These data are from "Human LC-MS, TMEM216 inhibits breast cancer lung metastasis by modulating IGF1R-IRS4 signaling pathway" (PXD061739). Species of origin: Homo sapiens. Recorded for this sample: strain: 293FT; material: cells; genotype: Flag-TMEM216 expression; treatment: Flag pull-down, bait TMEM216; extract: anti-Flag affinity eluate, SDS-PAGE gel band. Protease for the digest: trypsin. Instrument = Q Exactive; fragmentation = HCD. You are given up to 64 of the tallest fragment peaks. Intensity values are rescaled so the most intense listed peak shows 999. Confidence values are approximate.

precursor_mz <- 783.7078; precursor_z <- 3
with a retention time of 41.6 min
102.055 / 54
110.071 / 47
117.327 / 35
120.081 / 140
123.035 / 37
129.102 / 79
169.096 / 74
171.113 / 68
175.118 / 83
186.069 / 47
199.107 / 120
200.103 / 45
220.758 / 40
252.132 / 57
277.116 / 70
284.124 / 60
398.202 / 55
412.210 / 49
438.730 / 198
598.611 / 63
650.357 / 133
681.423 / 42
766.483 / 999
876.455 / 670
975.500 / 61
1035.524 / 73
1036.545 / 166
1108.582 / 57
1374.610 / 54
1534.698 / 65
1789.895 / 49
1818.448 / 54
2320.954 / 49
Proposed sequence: TPAQEC[+57.0215]KPADFEVPETFLNR
Posterior probability: 90%
Alternatives: n/a
Modified residues: carbamidomethylation on C6 | Calculated mass: 2348.1107 Da | Explained intensity: 47% | Organism: Homo sapiens | Measured neutral mass: 2348.102 Da
Marked peaks: 876.455 (y7), 438.730 (y7++), 120.081 (imm. F), 650.357 (y5), 199.107 (b2), 175.118 (y1), 169.096 (PA internal), 277.116 (FE internal), 171.113 (a2), 284.124 (PAD internal), 252.132 (b3-H2O), 398.202 (b4), 102.055 (imm. E), 200.103 (AQ internal)